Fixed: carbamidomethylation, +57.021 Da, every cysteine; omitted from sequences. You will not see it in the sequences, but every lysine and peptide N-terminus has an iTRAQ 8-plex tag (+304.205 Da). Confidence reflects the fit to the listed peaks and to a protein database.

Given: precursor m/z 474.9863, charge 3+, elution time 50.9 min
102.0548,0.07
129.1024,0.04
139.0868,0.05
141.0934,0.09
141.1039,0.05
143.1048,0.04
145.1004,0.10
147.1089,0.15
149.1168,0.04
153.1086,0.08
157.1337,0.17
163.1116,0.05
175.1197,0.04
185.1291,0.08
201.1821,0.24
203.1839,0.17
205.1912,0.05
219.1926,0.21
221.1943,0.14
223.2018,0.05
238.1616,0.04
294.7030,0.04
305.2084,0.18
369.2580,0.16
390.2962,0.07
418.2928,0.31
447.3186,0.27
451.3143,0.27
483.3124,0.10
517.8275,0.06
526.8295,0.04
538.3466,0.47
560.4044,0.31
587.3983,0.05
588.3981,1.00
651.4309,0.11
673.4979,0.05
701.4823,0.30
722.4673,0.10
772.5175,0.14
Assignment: IGLIALSK (0.99)
Mods: only the fixed ones | Monoisotopic mass: 1421.9431 Da | Mass error: -4.2 ppm | Intensity explained: 63% | Cleavages seen: 6 of 7 | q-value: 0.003
Peak identities:
IA-CO internal: 157.1337
IA internal: 185.1291
intact tag: 305.2084
a1: 390.2962
b1: 418.2928
a2: 447.3186
y1: 451.3143
y2: 538.3466
a3: 560.4044
b3: 588.3981
y3: 651.4309
b4: 701.4823
y4: 722.4673
b5: 772.5175

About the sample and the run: The sample analysed here came from Capra hircus. The sample: strain: Anhui white goat; material: ovary; itraq mix: prepubertal and pubertal ovaries. Enzyme used for proteolysis: trypsin. What were the spectra measured on? Q Exactive HF.